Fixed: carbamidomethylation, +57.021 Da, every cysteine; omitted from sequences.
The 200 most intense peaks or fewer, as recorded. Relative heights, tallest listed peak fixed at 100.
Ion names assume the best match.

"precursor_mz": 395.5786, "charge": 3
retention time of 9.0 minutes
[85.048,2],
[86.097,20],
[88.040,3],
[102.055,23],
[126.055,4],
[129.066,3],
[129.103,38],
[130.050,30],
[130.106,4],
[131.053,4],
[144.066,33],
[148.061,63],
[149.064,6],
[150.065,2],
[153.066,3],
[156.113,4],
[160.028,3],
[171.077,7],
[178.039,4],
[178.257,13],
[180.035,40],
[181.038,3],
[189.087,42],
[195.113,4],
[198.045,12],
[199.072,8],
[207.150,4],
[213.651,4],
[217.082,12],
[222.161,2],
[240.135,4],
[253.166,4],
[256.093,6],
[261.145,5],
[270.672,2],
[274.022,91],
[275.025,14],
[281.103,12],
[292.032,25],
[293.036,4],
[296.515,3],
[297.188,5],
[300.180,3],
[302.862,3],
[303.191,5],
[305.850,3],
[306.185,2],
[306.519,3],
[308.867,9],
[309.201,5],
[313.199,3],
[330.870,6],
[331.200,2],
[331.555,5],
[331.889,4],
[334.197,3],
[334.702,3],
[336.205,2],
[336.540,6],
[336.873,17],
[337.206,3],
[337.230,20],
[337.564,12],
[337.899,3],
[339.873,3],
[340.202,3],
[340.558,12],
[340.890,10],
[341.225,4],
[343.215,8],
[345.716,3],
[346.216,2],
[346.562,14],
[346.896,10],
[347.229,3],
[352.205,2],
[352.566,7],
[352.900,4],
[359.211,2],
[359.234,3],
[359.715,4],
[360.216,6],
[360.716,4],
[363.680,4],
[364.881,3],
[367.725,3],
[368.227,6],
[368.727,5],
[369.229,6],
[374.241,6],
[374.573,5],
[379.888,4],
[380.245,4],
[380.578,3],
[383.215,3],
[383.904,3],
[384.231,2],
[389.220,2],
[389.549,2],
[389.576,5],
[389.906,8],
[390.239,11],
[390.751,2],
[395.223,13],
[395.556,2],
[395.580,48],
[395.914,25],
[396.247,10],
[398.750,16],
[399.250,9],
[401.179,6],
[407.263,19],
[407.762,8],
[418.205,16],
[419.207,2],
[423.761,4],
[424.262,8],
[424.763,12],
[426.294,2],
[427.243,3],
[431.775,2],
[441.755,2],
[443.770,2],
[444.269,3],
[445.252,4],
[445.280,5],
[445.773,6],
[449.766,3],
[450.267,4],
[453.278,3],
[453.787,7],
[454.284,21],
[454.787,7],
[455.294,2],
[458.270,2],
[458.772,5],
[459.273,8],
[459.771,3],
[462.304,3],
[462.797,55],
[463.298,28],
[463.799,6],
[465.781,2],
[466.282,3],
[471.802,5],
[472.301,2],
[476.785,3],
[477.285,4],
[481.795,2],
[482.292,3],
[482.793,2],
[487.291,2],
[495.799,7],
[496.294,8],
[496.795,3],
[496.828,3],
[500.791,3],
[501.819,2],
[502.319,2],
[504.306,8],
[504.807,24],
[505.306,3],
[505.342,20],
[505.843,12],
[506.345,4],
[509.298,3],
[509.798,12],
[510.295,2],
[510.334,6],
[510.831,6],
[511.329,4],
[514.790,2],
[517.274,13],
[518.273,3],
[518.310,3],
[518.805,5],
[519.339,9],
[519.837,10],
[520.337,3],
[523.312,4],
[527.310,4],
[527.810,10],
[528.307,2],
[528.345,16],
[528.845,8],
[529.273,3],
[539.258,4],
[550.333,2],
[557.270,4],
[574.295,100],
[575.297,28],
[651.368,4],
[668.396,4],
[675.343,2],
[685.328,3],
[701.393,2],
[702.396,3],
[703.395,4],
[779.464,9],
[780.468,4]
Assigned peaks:
148.061  y(1)
261.145  y(2)
458.270  y(7)^2+
305.850  y(7)^3+
426.294  b(3)
213.651  b(3)^2+
270.672  b(4)^2+
668.396  b(5)
398.750  b(6)^2+
462.797  b(7)^2+
519.339  b(8)^2+
130.050  y(1)-18
527.810  y(8)-17^2+
253.166  b(2)-17
523.312  b(4)-17
651.368  b(5)-17
779.464  b(6)-17
390.239  b(6)-17^2+
453.787  b(7)-18^2+
454.284  b(7)-17^2+
510.334  b(8)-18^2+
389.576  p-18^3+
389.906  p-17^3+
395.580  p^3+
527.310  internal-RNQK
86.097  imm(L/I)
102.055  imm(E)
131.053  y(1)-18 isotope
149.064  y(1) isotope
306.185  y(7)^3+ isotope
395.914  p^3+ isotope
396.247  p^3+ 2nd isotope
399.250  b(6)^2+ isotope
454.787  b(7)-17^2+ isotope
463.298  b(7)^2+ isotope
463.799  b(7)^2+ 2nd isotope
519.837  b(8)^2+ isotope
520.337  b(8)^2+ 2nd isotope
528.307  y(8)-17^2+ isotope
780.468  b(6)-17 isotope
Best candidate: LRRNQKKLE (very high)
Precursor mass error: -0.8 ppm; Matched intensity: 29%; From protein: A-kinase anchor protein 17A (AKAP17A, Q02040); Protein positions: 334-342; Protein's organism: Homo sapiens; Observed mass: 1183.714 Da

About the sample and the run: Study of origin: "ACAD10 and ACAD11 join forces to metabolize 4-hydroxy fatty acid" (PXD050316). Sample from Homo sapiens. Recorded for this sample: material: cell lysate affinity pull-down; extract: anti-HA pull-down. The protein sample was treated with Glu-C for digestion. Peptides were fragmented with HCD and the spectra were recorded on Orbitrap Fusion Lumos.